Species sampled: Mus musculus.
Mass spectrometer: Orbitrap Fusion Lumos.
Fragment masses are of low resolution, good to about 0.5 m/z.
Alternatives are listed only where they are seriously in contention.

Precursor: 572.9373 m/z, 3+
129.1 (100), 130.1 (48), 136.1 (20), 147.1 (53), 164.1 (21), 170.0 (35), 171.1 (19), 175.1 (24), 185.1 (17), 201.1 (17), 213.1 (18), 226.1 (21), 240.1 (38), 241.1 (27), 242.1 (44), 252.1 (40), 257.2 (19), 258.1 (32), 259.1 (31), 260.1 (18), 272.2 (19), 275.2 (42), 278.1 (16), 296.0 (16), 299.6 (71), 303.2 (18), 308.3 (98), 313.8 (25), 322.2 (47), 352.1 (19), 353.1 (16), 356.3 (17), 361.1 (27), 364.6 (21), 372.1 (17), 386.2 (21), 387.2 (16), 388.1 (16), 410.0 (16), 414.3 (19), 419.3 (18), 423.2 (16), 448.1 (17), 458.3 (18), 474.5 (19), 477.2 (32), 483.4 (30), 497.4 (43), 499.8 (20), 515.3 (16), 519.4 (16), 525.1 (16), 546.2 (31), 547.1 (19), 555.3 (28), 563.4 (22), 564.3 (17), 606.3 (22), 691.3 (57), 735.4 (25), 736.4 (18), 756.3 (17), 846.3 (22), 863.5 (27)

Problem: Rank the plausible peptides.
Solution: {"HNPQS[Phospho]PLQESSATLK": "98%"}

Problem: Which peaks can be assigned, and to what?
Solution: y1-18 (129.1), y1 (147.1), b6-98^2 (322.2), y2-18 (242.1), b2 (252.1), b4 (477.2), b5-98 (546.2), y8 (863.5), y3 (361.1), y7 (735.4), b3^2 (175.1), y6 (606.3), y5 (519.4)

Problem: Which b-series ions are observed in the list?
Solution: b2, b3 and b4.

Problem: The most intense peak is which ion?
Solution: Identity of m/z 129.1: y1-18 - the last residue (K), charge 1+ after loss of water.